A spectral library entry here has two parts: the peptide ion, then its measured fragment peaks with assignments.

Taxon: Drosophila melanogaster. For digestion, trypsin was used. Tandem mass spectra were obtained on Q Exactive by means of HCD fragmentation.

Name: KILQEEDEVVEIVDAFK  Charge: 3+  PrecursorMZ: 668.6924
101.071 255 imm Q
102.055 535 imm E
110.071 564
120.081 971 imm F
129.102 999 y1-H2O
130.050 191
130.086 282 y1-NH3
136.076 486
147.076 205
147.112 478 y1
159.091 185
167.054 169
171.113 135
173.128 119
175.119 270
183.148 269
185.164 170
187.144 150
197.128 161
201.123 401 internal EV-CO
211.144 119
212.103 531
215.103 114 internal VD
215.138 270 internal EI-CO
217.133 131
225.042 118
226.117 168
229.118 423 internal EV
239.094 157
242.150 154 internal LQ
243.131 151 internal EI
245.076 265 internal ED
286.139 209 internal VDA
294.180 391 y2
297.156 151
297.191 167
328.186 137 internal EVV
341.143 164
344.194 115
355.068 145
355.269 133 b3
358.172 192
359.028 691
361.026 332
365.218 459 y3
480.245 466 y4
579.313 603 y5
633.264 156
659.326 172
692.398 651 y6
741.407 133 b6
773.317 172
803.433 174 y7-H2O
821.439 823 y7
845.401 139
856.444 302 b7
857.433 142
902.483 127
920.505 572 y8
957.472 161
985.483 939 b8
987.473 149
1084.548 639 b9
1130.475 202
Posterior probability: 99%

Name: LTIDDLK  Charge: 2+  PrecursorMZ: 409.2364
101.071 73
110.071 348
112.076 112
120.081 201
125.107 99
129.102 511 y1-H2O
130.086 865 y1-NH3
136.075 999
141.113 65
142.122 302
147.113 643 y1
152.107 137
157.097 133
157.134 117
159.091 130
162.091 102
169.133 153
174.992 385
175.107 244
175.119 141
176.989 620
185.056 82
187.144 825 a2
192.102 121
197.128 124 b2-H2O
201.123 118
203.103 130
212.176 93
215.139 403 b2
217.136 103
229.117 61
231.061 76
237.123 479
242.186 72 y2-H2O
247.107 77
249.159 304
251.150 61
252.996 229
254.993 91
258.161 72
260.196 647 y2
265.119 98
295.163 96
296.146 64
324.145 152
344.145 453 internal IDD
352.197 167
367.270 162
375.223 189 y3
423.213 66
427.180 76
432.260 178
437.227 91
445.192 216 internal TIDD
490.249 279 y4
538.276 84
540.262 66 b5-H2O
543.287 71
569.320 196
575.344 81
603.334 448 y5
682.403 107
704.382 459 y6
783.448 190
Posterior probability: 98%

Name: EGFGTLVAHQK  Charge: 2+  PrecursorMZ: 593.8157
101.071 208 imm Q
102.055 175 a1
110.071 565 imm H
120.081 999 imm F
129.066 80
129.102 585 y1-H2O
130.086 205 y1-NH3
131.081 124
136.076 337
141.066 91
143.081 86
143.118 79
147.113 309 y1
157.061 101
157.097 75
159.076 178 a2
167.056 82
169.061 142 b2-H2O
173.128 81
175.071 81
175.119 272
183.113 91
185.092 169
186.087 89
187.071 177 b2
187.107 116
187.144 165
201.123 135
209.104 116
215.102 93
215.138 114
229.118 150
235.120 111
239.094 206
246.156 80
249.092 81
257.161 89 y2-H2O
258.143 113 y2-NH3
266.123 86
267.100 90
275.171 99 y2
285.009 340
288.134 112
299.061 219
303.020 111
308.172 75 internal VAH
316.129 92 b3-H2O
316.186 248
328.186 113
355.069 597
373.080 81
412.230 195 y3
418.233 87
418.996 79
456.186 186
474.194 80 b5-H2O
483.267 252 y4
582.336 224 y5
695.420 158 y6
761.402 125
796.473 91 y7
853.490 176 y8
860.474 116
959.540 76
Posterior probability: 99%